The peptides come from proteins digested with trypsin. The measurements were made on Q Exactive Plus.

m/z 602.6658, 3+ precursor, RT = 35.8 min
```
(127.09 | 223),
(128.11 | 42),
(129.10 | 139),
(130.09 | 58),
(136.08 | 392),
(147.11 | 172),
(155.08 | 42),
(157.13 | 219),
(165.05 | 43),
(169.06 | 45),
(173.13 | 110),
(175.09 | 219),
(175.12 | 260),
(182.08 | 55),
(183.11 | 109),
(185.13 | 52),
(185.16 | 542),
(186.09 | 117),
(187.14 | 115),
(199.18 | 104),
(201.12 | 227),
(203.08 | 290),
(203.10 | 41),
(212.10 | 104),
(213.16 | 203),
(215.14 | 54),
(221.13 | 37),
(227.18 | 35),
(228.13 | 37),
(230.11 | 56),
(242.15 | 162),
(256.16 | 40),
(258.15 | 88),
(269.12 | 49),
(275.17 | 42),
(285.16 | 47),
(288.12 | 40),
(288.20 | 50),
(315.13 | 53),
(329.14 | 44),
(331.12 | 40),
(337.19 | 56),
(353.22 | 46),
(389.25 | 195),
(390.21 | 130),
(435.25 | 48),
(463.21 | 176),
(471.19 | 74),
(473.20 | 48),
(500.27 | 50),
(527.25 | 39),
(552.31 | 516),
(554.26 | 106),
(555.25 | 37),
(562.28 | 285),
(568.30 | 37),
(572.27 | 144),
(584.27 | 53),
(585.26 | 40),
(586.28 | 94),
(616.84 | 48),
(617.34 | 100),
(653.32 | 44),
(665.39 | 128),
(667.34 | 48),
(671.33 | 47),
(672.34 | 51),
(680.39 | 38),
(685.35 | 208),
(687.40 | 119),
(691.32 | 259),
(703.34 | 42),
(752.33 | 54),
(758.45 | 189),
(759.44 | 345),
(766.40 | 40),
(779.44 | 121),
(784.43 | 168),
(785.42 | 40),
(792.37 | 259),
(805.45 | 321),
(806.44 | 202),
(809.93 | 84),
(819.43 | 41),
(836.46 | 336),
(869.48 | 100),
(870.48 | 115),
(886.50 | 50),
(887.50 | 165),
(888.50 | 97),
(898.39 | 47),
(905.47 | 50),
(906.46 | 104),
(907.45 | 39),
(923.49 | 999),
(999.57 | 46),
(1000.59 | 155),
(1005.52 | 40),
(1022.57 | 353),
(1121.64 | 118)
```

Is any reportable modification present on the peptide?
No, none to report.

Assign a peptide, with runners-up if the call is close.
VISAEGQVVSGNIYTIR
Match probability: 0.99
Alternative assignments: nothing close

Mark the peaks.
136.08 -> imm Y, 175.12 -> y1, 185.16 -> a2, 213.16 -> b2, 285.16 -> int GQV, 288.12 -> int SAE, 288.20 -> y2, 315.13 -> int EGQ, 353.22 -> b4-H2O, 389.25 -> y3, 500.27 -> b5, 552.31 -> y4, 616.84 -> y11-NH3²⁺, 665.39 -> y5, 667.34 -> b7-H2O, 685.35 -> b7, 766.40 -> b8-H2O, 779.44 -> y6, 784.43 -> b8, 819.43 -> y7-NH3, 836.46 -> y7, 905.47 -> y8-H2O, 906.46 -> y8-NH3, 923.49 -> y8, 1005.52 -> y9-NH3, 1022.57 -> y9, 1121.64 -> y10